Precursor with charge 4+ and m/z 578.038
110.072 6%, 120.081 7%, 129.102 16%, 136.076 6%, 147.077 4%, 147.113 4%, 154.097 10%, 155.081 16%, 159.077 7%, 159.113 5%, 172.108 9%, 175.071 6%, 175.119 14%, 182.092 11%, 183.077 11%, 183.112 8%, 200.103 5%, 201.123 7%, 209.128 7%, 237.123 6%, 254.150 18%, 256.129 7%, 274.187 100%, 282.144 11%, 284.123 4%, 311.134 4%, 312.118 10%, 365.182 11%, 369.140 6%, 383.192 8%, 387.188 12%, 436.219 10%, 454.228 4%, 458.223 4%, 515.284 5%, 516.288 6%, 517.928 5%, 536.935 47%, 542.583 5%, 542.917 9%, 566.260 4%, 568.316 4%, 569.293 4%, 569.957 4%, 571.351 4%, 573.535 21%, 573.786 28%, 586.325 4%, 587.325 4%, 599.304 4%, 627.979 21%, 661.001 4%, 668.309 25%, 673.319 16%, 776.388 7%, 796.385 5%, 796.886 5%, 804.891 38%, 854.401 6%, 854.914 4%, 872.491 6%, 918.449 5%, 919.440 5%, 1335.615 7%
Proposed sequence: QAEVSSVPDHLTSC[+57.0215]VRPD[+57.0215]VR, probability 0.20; else QAEVSSVPDH[+57.0215]LTSC[+57.0215]VRPDVR, probability 0.15
Too few site-determining ions to place the modification firmly.
Explained peaks (best match): 110.072 immonium H, 147.077 internal SS-CO, 172.108 a2, 175.071 internal SS, 175.119 y1, 182.092 b2-H2O, 183.077 b2-NH3, 200.103 b2, 274.187 y2, 311.134 b3-H2O, 312.118 b3-NH3, 387.188 internal AEVS, 536.935 y13^3, 569.957 y14^3, 573.535 prec-H2O^4, 573.786 y9^2, 627.979 y16^3, 661.001 y17^3, 796.385 y13-NH3^2, 796.886 y13-NH3^2 M+1, 804.891 y13^2

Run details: Sample organism: Homo sapiens. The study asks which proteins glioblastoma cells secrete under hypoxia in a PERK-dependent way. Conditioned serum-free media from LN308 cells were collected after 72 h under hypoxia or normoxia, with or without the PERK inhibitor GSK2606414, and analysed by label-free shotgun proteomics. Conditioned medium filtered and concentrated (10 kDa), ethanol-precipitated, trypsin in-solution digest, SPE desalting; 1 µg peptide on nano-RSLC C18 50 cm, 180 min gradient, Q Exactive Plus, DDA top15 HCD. Conditions of this sample: strain: LN308 glioblastoma cell line; material: conditioned medium (secretome); medium: serum-free DMEM; extract: ethanol-precipitated proteins, tryptic digest. Digest: trypsin. Ions fragmented via HCD.